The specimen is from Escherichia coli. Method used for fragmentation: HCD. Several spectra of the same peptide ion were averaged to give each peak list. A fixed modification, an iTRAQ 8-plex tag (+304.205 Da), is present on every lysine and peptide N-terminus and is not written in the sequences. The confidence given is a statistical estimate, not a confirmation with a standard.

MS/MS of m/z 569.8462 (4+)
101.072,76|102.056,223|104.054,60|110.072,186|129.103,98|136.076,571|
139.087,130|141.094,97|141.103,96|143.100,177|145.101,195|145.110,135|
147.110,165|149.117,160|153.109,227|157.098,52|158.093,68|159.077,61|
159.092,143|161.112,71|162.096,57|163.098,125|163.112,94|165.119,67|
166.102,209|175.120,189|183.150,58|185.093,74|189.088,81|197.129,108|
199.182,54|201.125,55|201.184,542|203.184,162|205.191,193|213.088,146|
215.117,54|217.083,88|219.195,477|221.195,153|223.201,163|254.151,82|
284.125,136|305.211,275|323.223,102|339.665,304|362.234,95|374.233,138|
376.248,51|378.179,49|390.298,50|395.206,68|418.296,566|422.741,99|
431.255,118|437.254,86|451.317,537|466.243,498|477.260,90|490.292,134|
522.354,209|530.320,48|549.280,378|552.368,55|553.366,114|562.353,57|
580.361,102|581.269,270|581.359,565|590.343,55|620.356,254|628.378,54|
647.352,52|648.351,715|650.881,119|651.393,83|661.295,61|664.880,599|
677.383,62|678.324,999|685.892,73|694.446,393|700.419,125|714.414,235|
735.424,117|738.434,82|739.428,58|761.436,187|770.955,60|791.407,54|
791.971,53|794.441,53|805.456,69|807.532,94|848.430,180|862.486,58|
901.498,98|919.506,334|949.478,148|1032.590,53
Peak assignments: 451.32 is y1 +K, 580.36 is y2 +E, 628.38 is y5²⁺ +KEN, 685.89 is y6²⁺ +D, 735.42 is y7²⁺ +V, 620.36 is y10³⁺ +YLI, 418.30 is b1 +L, 581.36 is b2 +Y, 694.45 is b3 +L, 807.53 is b4 +I, 791.97 is b8²⁺, 562.35 is y2-H2O, 677.38 is y3-NH3, 390.30 is a1, 553.37 is a2, 102.06 is immonium E, 136.08 is immonium Y, 305.21 is intact tag
What it could be:
1) LYLIVDKENEK, almost certain
Modifications: only the fixed ones | Chemical formula: C83[13C]21H174N23[15N]3O29 | Calculated mass: 2275.3556 Da | Share of listed intensity explained: 24% | Residues the ladder does not order: K7-E8